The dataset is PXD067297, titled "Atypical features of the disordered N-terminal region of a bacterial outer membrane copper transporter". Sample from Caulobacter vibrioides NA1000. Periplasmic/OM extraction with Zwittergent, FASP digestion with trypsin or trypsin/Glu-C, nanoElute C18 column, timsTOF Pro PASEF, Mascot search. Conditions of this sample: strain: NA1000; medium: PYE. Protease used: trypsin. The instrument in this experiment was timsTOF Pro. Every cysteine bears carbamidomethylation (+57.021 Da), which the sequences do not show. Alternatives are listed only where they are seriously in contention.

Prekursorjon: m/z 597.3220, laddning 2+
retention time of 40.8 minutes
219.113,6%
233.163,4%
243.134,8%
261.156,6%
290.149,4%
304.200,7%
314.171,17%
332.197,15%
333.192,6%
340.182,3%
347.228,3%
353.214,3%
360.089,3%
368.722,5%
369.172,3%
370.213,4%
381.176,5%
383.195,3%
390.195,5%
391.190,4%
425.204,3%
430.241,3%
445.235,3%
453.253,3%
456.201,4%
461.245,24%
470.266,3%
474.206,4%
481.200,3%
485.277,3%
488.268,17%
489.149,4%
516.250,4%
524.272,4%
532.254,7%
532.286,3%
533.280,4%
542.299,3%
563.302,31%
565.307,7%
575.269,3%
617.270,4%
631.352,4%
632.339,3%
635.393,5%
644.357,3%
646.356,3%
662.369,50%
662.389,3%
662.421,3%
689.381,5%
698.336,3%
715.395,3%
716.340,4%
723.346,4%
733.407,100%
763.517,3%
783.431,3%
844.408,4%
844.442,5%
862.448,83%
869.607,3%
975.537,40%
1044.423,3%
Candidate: AFIEAVTDSLK - firm, 99%
PTMs: none
Calculated monoisotopic mass: 1192.6340 Da
Mass error: -3.8 ppm
Intensity explained: 70%
Bonds covered: 6 of 10
Protein: DNA-binding protein HU (hup, B8GX11)
Residues: 28-38
Termini: one end was not made by the enzyme
Residues whose order the peaks leave open: A1-F2, T7-D8, S9-K11
Fragment assignments: 219.11 is b2, 243.13 is internal IE, 304.20 is a3, 314.17 is internal IEA, 332.20 is b3, 347.23 is y3, 445.24 is y4-NH3, 461.25 is b4, 488.27 is y9 2+, 563.30 is y5, 631.35 is b6, 644.36 is y6-H2O, 662.37 is y6, 715.40 is y7-H2O, 733.41 is y7, 844.44 is y8-H2O, 862.45 is y8, 975.54 is y9